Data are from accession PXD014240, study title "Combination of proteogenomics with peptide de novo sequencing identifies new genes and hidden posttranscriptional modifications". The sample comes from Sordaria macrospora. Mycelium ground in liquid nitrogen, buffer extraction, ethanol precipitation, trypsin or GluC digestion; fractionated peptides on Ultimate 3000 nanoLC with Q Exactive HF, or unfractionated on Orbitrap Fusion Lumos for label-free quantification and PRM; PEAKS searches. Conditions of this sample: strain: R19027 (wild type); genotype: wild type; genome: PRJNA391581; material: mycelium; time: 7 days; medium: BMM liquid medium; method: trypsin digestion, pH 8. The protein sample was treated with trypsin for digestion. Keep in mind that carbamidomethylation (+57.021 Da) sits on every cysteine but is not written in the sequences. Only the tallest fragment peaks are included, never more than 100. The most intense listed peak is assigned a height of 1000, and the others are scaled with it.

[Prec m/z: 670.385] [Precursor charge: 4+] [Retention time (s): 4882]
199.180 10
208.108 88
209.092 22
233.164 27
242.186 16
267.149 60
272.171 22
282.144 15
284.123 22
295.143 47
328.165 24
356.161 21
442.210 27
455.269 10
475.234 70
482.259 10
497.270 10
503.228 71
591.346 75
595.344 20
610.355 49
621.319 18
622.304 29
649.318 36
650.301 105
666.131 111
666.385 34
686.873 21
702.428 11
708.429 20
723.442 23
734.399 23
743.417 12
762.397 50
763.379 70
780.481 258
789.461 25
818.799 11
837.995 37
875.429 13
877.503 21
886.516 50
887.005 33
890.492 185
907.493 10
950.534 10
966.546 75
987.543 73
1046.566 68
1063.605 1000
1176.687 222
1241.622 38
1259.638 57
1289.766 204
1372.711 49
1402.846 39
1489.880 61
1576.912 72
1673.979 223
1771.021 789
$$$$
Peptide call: QPFFFLKPPSSIILPGEGPVVRPR (prob. 99%)
PTMs: none; Molecular formula: C129H200N32O30; Theoretical neutral mass: 2677.5108 Da
Assignments: 1063.605 -> y10; 1771.021 -> y17; 780.481 -> y7; 1673.979 -> y16; 1176.687 -> y11; 1289.766 -> y12; 890.492 -> b7-H2O; 666.131 -> precursor-NH3 4+; 650.301 -> b5-NH3; 208.108 -> b2-H2O; 966.546 -> y9; 987.543 -> b8-H2O; 1576.912 -> y15; 503.228 -> b4-NH3; 763.379 -> b6-NH3; 1046.566 -> y10-NH3; 1489.880 -> y14; 267.149 -> int. FF-CO; 1259.638 -> b11-NH3; 762.397 -> b6-H2O; 295.143 -> int. FF; 1402.846 -> y13; 649.318 -> b5-H2O; 666.385 -> precursor-NH3 4+ 13C; 442.210 -> int. FFF; 272.171 -> y2; 209.092 -> b2-NH3; 284.123 -> int. PGE; 877.503 -> y17-NH3 2+; 356.161 -> b3-NH3; 686.873 -> b12-NH3 2+; 595.344 -> int. PPSSII; 242.186 -> int. LK; 282.144 -> int. PPS; 455.269 -> y8 2+; 482.259 -> int. PPSSI